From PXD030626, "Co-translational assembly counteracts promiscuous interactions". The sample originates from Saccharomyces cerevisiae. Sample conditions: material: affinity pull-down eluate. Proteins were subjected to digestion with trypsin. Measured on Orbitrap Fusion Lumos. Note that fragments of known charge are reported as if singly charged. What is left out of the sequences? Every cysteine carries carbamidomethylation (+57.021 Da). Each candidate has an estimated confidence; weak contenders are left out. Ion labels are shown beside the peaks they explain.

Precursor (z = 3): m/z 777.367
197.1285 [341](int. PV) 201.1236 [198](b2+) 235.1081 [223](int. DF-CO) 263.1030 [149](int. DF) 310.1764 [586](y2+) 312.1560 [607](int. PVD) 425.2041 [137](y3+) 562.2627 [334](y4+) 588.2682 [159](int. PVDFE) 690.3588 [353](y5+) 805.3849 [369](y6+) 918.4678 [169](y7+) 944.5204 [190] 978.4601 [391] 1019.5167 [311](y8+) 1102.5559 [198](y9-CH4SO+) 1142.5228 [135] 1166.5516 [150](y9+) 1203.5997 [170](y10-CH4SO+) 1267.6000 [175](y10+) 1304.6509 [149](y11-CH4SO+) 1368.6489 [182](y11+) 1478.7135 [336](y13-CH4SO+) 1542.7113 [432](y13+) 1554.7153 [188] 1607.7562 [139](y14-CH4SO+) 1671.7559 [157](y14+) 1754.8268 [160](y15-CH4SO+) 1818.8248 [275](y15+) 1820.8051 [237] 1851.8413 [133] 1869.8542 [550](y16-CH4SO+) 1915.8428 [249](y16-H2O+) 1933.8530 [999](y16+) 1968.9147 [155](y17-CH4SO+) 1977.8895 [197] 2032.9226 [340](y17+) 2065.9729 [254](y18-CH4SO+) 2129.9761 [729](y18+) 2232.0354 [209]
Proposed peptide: SLPVDFESSTTM(+15.99)TIDKHDYK
Assignment confidence: 0.99
Alternative assignments: none
Calculated monoisotopic mass: 2329.0784 Da
Matched intensity: 85%
Cleavages seen: 16 of 19
Precursor neutral mass: 2329.079 Da